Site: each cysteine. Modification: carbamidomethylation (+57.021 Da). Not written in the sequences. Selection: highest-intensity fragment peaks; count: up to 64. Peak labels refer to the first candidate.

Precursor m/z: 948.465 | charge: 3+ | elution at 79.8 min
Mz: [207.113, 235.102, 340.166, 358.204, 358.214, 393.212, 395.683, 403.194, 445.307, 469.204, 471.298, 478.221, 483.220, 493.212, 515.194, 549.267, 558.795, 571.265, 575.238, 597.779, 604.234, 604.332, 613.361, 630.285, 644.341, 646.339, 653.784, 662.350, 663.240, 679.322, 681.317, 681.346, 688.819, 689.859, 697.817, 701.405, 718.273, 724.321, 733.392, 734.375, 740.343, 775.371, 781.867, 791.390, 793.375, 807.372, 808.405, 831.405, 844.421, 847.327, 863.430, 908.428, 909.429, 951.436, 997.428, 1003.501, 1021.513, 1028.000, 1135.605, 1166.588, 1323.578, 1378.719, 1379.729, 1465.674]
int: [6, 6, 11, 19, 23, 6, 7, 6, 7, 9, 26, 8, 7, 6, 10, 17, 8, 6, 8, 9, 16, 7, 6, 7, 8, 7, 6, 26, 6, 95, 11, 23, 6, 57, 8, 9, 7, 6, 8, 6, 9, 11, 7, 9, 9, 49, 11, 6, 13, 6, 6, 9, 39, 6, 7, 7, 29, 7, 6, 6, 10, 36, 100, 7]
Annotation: 679.322 is y(5), 340.166 is y(5)^2, 807.372 is y(6) +Q, 908.428 is y(7) +T, 1021.513 is y(8) +I, 1378.719 is y(11) +PFI, 689.859 is y(11)^2, 549.267 is b(5), 662.350 is b(6) +L, 791.390 is b(7) +E, 1323.578 is b(12), 1465.674 is b(14) +AA, 395.683 is y(6)-NH3^2, 1003.501 is y(8)-H2O, 558.795 is y(9)-H2O^2, 681.346 is y(11)-NH3^2, 403.194 is b(4)-H2O, 644.341 is b(6)-H2O, 844.421 is b(8)-H2O, 207.113 is a(2), 358.214 is int PFI, 471.298 is int PFII
Suggested sequence: AYSVQLEAMDSQAAPFIITQPEFMR
Probability: 90%
Modified residues: none; Elemental formula: C127H195N31O39S2; Calculated mass: 2842.3670 Da; Explained intensity: 52%; Bonds covered: 9 of 24; Order not fixed by the main ion series: A1-Q5, A8-Q12, P15-I17, P21-R25

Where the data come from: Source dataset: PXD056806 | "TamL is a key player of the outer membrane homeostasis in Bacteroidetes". Organism of origin: Flavobacterium johnsoniae. Conditions of this sample: medium: CYE medium. The protease used was trypsin. The peptides were measured on timsTOF Pro.